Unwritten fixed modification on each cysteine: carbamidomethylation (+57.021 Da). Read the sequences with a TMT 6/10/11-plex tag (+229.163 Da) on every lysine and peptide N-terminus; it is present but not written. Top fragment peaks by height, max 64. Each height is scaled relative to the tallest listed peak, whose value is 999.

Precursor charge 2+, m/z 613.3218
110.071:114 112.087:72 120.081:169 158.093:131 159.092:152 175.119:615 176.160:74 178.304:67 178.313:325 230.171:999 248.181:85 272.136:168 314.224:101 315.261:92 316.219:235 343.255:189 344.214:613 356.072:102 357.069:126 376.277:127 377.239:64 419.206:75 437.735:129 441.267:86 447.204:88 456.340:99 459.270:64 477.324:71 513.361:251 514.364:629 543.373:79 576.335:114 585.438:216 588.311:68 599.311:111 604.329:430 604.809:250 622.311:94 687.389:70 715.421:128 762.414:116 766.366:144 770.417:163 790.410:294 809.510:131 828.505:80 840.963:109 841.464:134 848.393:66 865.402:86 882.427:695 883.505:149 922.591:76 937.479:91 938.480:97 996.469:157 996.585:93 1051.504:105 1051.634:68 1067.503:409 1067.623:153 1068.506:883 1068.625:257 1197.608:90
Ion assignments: 175.119 y1 +R; 622.311 y4 +WFN; 882.427 y6 +PY; 344.214 b1 +N; 441.267 b2 +P; 604.329 b3 +Y; 790.410 b4 +W; 937.479 b5 +F; 158.093 y1-NH3; 272.136 y2-NH3; 419.206 y3-NH3; 865.402 y6-NH3; 316.219 a1; 576.335 a3; 762.414 a4; 604.809 parent-NH3^2; 447.204 int PYW; 112.087 immonium R-NH3; 120.081 immonium F; 159.092 immonium W; 230.171 tag ion; 938.480 b5+i
Putative peptide: NPYWFNR
Estimated probability: 99%
Chemical formula: C56[13C]4H81N14[15N]O13
Calculated monoisotopic mass: 1224.6243 Da
Precursor mass error: +3.9 ppm
Intensity explained: 46%
Residues the ladder does not order: none

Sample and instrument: The specimen is from Arabidopsis thaliana. Conditions of this sample: strain: Col-4; material: seedlings; genotype: wild type; medium: half-strength Murashige and Skoog, 1% sucrose, agar; fraction: 5. Protein digestion was performed with trypsin. Instrument: Orbitrap Fusion Lumos, HCD.